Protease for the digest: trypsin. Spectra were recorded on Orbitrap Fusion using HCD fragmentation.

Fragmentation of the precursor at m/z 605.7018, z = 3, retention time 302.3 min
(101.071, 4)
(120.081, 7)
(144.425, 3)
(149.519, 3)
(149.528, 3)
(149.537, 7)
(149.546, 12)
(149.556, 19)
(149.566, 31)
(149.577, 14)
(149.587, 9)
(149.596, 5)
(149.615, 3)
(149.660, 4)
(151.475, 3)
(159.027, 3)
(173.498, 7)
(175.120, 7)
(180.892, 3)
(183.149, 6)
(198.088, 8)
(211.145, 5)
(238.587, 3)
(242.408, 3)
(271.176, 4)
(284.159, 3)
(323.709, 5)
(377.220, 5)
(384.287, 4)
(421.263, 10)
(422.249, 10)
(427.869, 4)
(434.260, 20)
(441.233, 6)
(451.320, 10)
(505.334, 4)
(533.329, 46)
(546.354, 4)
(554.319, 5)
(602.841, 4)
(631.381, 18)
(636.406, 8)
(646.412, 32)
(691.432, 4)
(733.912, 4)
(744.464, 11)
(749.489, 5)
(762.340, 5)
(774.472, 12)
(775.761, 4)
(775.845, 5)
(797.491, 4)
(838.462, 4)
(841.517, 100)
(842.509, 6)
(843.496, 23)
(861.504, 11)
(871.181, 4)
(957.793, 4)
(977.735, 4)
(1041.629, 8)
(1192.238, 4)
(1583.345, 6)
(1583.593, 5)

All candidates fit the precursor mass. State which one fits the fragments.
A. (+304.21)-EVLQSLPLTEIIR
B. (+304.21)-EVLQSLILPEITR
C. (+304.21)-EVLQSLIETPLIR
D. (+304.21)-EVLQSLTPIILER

Answer: A
Matched b and y ions stand at 12 for A, 10 for B, 10 for C and 10 for D.

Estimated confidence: 99%
Interpreted peaks: 841.517 = y7, 533.329 = b2, 646.412 = b3, 843.496 = b5-H2O, 434.260 = b1, 631.381 = y5, 774.472 = b4, 861.504 = b5, 744.464 = y6, 421.263 = y7++, 1041.629 = y9, 175.120 = y1, 183.149 = LP-CO internal, 441.233 = PLTE internal, 211.145 = LP internal, 554.319 = PLTEI internal, 691.432 = y12++, 271.176 = y2-NH3, 101.071 = immonium Q, 505.334 = a2